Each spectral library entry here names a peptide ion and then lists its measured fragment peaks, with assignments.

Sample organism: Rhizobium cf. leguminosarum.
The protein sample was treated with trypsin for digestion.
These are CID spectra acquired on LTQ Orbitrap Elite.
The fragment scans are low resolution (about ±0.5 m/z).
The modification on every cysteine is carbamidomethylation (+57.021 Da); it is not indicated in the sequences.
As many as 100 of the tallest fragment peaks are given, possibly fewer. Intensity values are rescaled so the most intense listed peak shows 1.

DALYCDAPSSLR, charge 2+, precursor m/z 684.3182
> 254.99 ... 0.06
> 272.01 ... 0.04 a3
> 299.99 ... 0.24 b3
> 301.00 ... 0.02
> 303.99 ... 0.11
> 304.94 ... 0.03
> 323.92 ... 0.02
> 335.01 ... 0.05
> 375.15 ... 0.03 y3
> 376.09 ... 0.02
> 418.03 ... 0.03
> 435.02 ... 0.04
> 436.11 ... 0.02
> 439.02 ... 0.06
> 453.17 ... 0.04
> 458.31 ... 0.02
> 462.18 ... 0.10 y4
> 463.16 ... 0.18 b4
> 464.14 ... 0.04 b4 13C
> 466.15 ... 0.05
> 471.62 ... 0.06
> 472.00 ... 0.06
> 525.62 ... 0.02
> 534.66 ... 0.52 y9++
> 537.17 ... 0.04
> 555.67 ... 0.11
> 556.32 ... 0.04
> 559.20 ... 0.87 y5
> 560.20 ... 0.16 y5 13C
> 562.11 ... 0.03
> 568.19 ... 0.03
> 577.11 ... 0.04
> 582.18 ... 0.03
> 591.21 ... 0.43 y10++
> 591.67 ... 0.20
> 595.21 ... 0.05 a5
> 597.20 ... 0.04
> 597.65 ... 0.05
> 605.20 ... 0.04 b5-H2O
> 623.15 ... 0.19 b5
> 624.17 ... 0.04 b5 13C
> 624.89 ... 0.02
> 626.65 ... 0.02
> 627.94 ... 0.04
> 629.22 ... 0.03
> 630.28 ... 0.23 y6
> 631.47 ... 0.06 y6 13C
> 632.20 ... 0.07
> 636.10 ... 0.03
> 639.04 ... 0.02
> 639.35 ... 0.03
> 640.29 ... 0.02
> 641.29 ... 0.02
> 647.75 ... 0.02
> 648.20 ... 0.03
> 649.31 ... 0.03
> 653.25 ... 0.02
> 661.54 ... 0.02
> 661.83 ... 0.02
> 662.35 ... 0.03
> 665.29 ... 0.04
> 665.69 ... 0.03
> 666.43 ... 0.13
> 667.19 ... 0.06
> 674.63 ... 0.05
> 675.21 ... 0.14 p-H2O++
> 675.74 ... 0.05
> 692.18 ... 0.02
> 720.21 ... 0.05 b6-H2O
> 738.19 ... 0.10 b6
> 739.21 ... 0.02 b6 13C
> 745.33 ... 0.44 y7
> 746.34 ... 0.12 y7 13C
> 766.28 ... 0.02
> 781.28 ... 0.03 a7
> 791.21 ... 0.09 b7-H2O
> 792.23 ... 0.03 b7-H2O 13C
> 805.29 ... 0.05
> 806.34 ... 0.05
> 808.29 ... 0.03
> 809.27 ... 0.46 b7
> 810.22 ... 0.14 b7 13C
> 878.38 ... 0.05
> 887.28 ... 0.02
> 888.45 ... 0.02
> 905.38 ... 1.00 y8
> 906.31 ... 0.28 b8
> 907.35 ... 0.03 b8 13C
> 942.44 ... 0.02
> 943.45 ... 0.05
> 994.44 ... 0.02
> 996.32 ... 0.02
> 1044.57 ... 0.03
> 1050.45 ... 0.03 y9-H2O
> 1068.45 ... 0.53 y9
> 1069.46 ... 0.21 y9 13C
> 1080.43 ... 0.02 b10
> 1175.37 ... 0.02 b11-H2O
> 1193.42 ... 0.06 b11
> 1194.49 ... 0.04 b11 13C
Confidence in the match: 0.99

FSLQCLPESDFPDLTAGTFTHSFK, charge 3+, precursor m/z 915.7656
> 310.91 ... 0.02
> 421.03 ... 0.02
> 476.15 ... 0.03 b4
> 602.20 ... 0.03
> 619.10 ... 0.03
> 619.45 ... 0.02
> 621.13 ... 0.02
> 640.28 ... 0.02
> 666.42 ... 0.05
> 666.95 ... 0.03
> 670.19 ... 0.03
> 670.88 ... 0.02
> 681.20 ... 0.02
> 702.48 ... 0.02
> 703.12 ... 0.03
> 711.27 ... 0.03
> 711.70 ... 0.03
> 712.36 ... 0.02
> 722.26 ... 0.02
> 731.27 ... 0.04
> 732.11 ... 0.03
> 749.27 ... 0.09 b6
> 750.12 ... 0.05 b6 13C
> 766.20 ... 0.03
> 770.33 ... 0.03
> 784.95 ... 0.03
> 786.05 ... 0.02
> 789.29 ... 0.02
> 794.23 ... 0.10 y21-H2O+++
> 795.01 ... 0.02
> 800.11 ... 0.03
> 808.13 ... 0.03
> 827.11 ... 0.03
> 837.56 ... 0.05
> 838.35 ... 0.05
> 842.52 ... 0.03
> 842.79 ... 0.02
> 861.15 ... 0.02
> 881.39 ... 0.04
> 885.84 ... 0.04
> 886.30 ... 0.05
> 886.81 ... 0.03
> 889.43 ... 0.04
> 898.28 ... 0.05
> 899.30 ... 0.04
> 906.61 ... 0.02
> 943.10 ... 0.02
> 946.81 ... 0.02
> 949.29 ... 0.03
> 950.43 ... 0.03
> 973.29 ... 0.03
> 980.98 ... 0.02
> 981.36 ... 0.03
> 990.08 ... 0.07
> 990.80 ... 0.03
> 991.41 ... 0.03
> 995.47 ... 0.02 y9
> 998.88 ... 0.98
> 999.43 ... 1.00 y18++
> 1000.47 ... 0.22
> 1018.68 ... 0.02
> 1028.49 ... 0.02
> 1046.70 ... 0.02
> 1055.44 ... 0.19
> 1055.95 ... 0.20 y19++
> 1056.42 ... 0.19
> 1056.90 ... 0.08
> 1059.37 ... 0.02
> 1062.87 ... 0.06
> 1068.47 ... 0.02
> 1096.36 ... 0.03
> 1124.85 ... 0.03
> 1126.56 ... 0.03
> 1127.09 ... 0.05
> 1127.86 ... 0.02
> 1131.61 ... 0.02
> 1135.40 ... 0.25
> 1135.88 ... 0.36 y20++
> 1136.42 ... 0.21
> 1136.85 ... 0.11
> 1137.30 ... 0.04
> 1137.85 ... 0.02
> 1158.49 ... 0.02
> 1190.83 ... 0.06
> 1191.45 ... 0.05
> 1191.75 ... 0.06
> 1192.40 ... 0.03
> 1199.33 ... 0.05
> 1200.02 ... 0.05
> 1200.88 ... 0.02
> 1221.45 ... 0.02
> 1239.44 ... 0.02
> 1241.60 ... 0.02
> 1256.00 ... 0.03
> 1256.43 ... 0.04
> 1257.01 ... 0.02
> 1257.40 ... 0.02
> 1258.49 ... 0.02
> 1421.49 ... 0.04
> 1422.55 ... 0.02
Confidence in the match: 0.99

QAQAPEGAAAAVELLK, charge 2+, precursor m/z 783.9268
> 283.99 ... 0.03
> 310.01 ... 0.02 b3-H2O
> 310.93 ... 0.14 b3-NH3
> 312.01 ... 0.02
> 328.01 ... 0.08 b3
> 373.10 ... 0.02
> 381.08 ... 0.06 b4-H2O
> 382.00 ... 0.10 b4-NH3
> 399.00 ... 0.10 b4
> 400.01 ... 0.03 b4 13C
> 426.13 ... 0.02
> 444.08 ... 0.03
> 497.10 ... 0.03
> 502.12 ... 0.08 y4
> 525.10 ... 0.02
> 584.69 ... 0.33 y12++
> 585.25 ... 0.22
> 585.78 ... 0.02
> 601.29 ... 0.07 y5
> 608.12 ... 0.03 b6-NH3
> 620.17 ... 0.07
> 620.74 ... 0.07
> 638.30 ... 0.04
> 645.19 ... 0.02
> 651.19 ... 0.03
> 651.57 ... 0.02
> 654.06 ... 0.03
> 659.24 ... 0.02
> 665.11 ... 0.03 b7-NH3
> 666.69 ... 0.02
> 672.34 ... 0.11 y6
> 673.35 ... 0.04 y6 13C
> 675.29 ... 0.09 y14-H2O++
> 675.69 ... 0.06
> 676.14 ... 0.02
> 683.52 ... 0.02
> 684.19 ... 0.20 y14++
> 684.56 ... 0.19
> 685.18 ... 0.10
> 685.64 ... 0.02
> 702.52 ... 0.02
> 724.53 ... 0.02
> 736.21 ... 0.04 b8-NH3
> 737.22 ... 0.02
> 738.19 ... 0.03
> 743.35 ... 0.07 y7
> 744.30 ... 0.03 y7 13C
> 748.26 ... 0.02
> 748.53 ... 0.05
> 753.19 ... 0.02
> 762.24 ... 0.02
> 765.27 ... 0.03
> 765.84 ... 0.04
> 766.35 ... 0.08
> 771.61 ... 0.02
> 771.79 ... 0.02
> 772.29 ... 0.03
> 774.79 ... 1.00 p-H2O++
> 775.23 ... 0.68
> 775.79 ... 0.05
> 807.14 ... 0.06
> 814.35 ... 0.13 y8
> 815.18 ... 0.03 y8 13C
> 824.35 ... 0.02 b9
> 845.42 ... 0.02
> 861.31 ... 0.02
> 878.27 ... 0.03 b10-NH3
> 885.34 ... 0.04 y9
> 895.33 ... 0.02 b10
> 926.42 ... 0.04
> 926.80 ... 0.05
> 927.42 ... 0.03
> 942.47 ... 0.15 y10
> 943.42 ... 0.06 y10 13C
> 950.37 ... 0.02
> 966.61 ... 0.03
> 989.82 ... 0.02
> 1010.37 ... 0.04
> 1048.43 ... 0.02 b12-NH3
> 1065.46 ... 0.03 b12
> 1066.51 ... 0.02 b12 13C
> 1067.55 ... 0.03
> 1067.90 ... 0.05
> 1068.45 ... 0.05
> 1068.88 ... 0.03
> 1071.47 ... 0.04 y11
> 1152.71 ... 0.02
> 1167.71 ... 0.03
> 1168.54 ... 0.99 y12
> 1169.56 ... 0.60 y12 13C
> 1177.42 ... 0.02
> 1179.55 ... 0.02
> 1222.25 ... 0.02
> 1239.12 ... 0.02
> 1239.57 ... 0.21 y13
> 1240.63 ... 0.07 y13 13C
> 1367.66 ... 0.07 y14
> 1368.39 ... 0.02
> 1368.78 ... 0.03
> 1403.56 ... 0.03 b15-NH3
Confidence in the match: 0.99

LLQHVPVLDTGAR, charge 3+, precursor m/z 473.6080
> 174.93 ... 0.03 y1
> 182.77 ... 0.04
> 198.92 ... 0.11
> 226.94 ... 0.10 b2
> 228.92 ... 0.06
> 250.84 ... 0.10
> 260.04 ... 0.03
> 281.95 ... 0.08
> 303.00 ... 0.26 y3
> 307.45 ... 0.24
> 308.02 ... 0.03
> 316.52 ... 0.20 y6++
> 316.94 ... 0.07
> 330.66 ... 0.04
> 344.59 ... 0.17 b6++
> 345.09 ... 0.09
> 359.07 ... 0.04
> 360.01 ... 0.03
> 380.10 ... 0.33
> 380.59 ... 0.24
> 385.44 ... 0.05
> 386.61 ... 0.05
> 389.08 ... 0.05
> 394.11 ... 0.68 b7++
> 394.52 ... 0.26
> 395.17 ... 0.04
> 397.35 ... 0.07
> 401.10 ... 0.06
> 401.55 ... 0.09
> 404.02 ... 0.31 y4
> 405.05 ... 0.07 y4 13C
> 405.60 ... 0.16
> 406.14 ... 0.04
> 414.58 ... 0.60 y8++
> 415.09 ... 0.16
> 425.13 ... 0.04
> 428.27 ... 0.05
> 436.61 ... 0.34
> 437.11 ... 0.20
> 442.28 ... 0.03
> 450.02 ... 0.05
> 450.62 ... 0.92 b8++
> 455.24 ... 0.07
> 456.03 ... 0.04
> 457.19 ... 0.09
> 464.13 ... 0.14 y9++
> 464.97 ... 0.06
> 494.11 ... 0.03
> 494.68 ... 0.03
> 501.12 ... 0.21 y5-H2O
> 502.11 ... 0.08
> 508.12 ... 0.28 b9++
> 508.55 ... 0.11
> 519.11 ... 1.00 y5
> 520.16 ... 0.16 y5 13C
> 532.69 ... 0.03 y10++
> 544.63 ... 0.03
> 545.26 ... 0.03
> 546.12 ... 0.03
> 558.62 ... 0.23 b10++
> 559.19 ... 0.20
> 578.34 ... 0.04
> 578.69 ... 0.08
> 579.12 ... 0.07
> 579.69 ... 0.05
> 587.19 ... 0.05
> 587.75 ... 0.40 b11++
> 588.05 ... 0.33
> 588.72 ... 0.12
> 589.12 ... 0.05
> 591.26 ... 0.32 b5
> 592.17 ... 0.07 b5 13C
> 595.18 ... 0.04
> 595.82 ... 0.06
> 596.24 ... 0.08
> 596.64 ... 0.51 y11++
> 597.19 ... 0.19
> 614.21 ... 0.30
> 615.22 ... 0.06
> 616.25 ... 0.04
> 632.24 ... 0.54 y6
> 633.21 ... 0.12 y6 13C
> 644.24 ... 0.05
> 645.18 ... 0.07
> 645.50 ... 0.03
> 653.19 ... 0.11 y12++
> 653.79 ... 0.03
> 663.19 ... 0.03
> 674.33 ... 0.12
> 675.19 ... 0.04
> 699.36 ... 0.04
> 731.36 ... 0.07 y7
> 744.20 ... 0.06
> 772.43 ... 0.04
> 787.38 ... 0.48 b7
> 788.37 ... 0.19 b7 13C
> 801.48 ... 0.03
> 828.31 ... 0.11 y8
> 900.44 ... 0.09 b8
> 902.49 ... 0.04
Confidence in the match: 0.99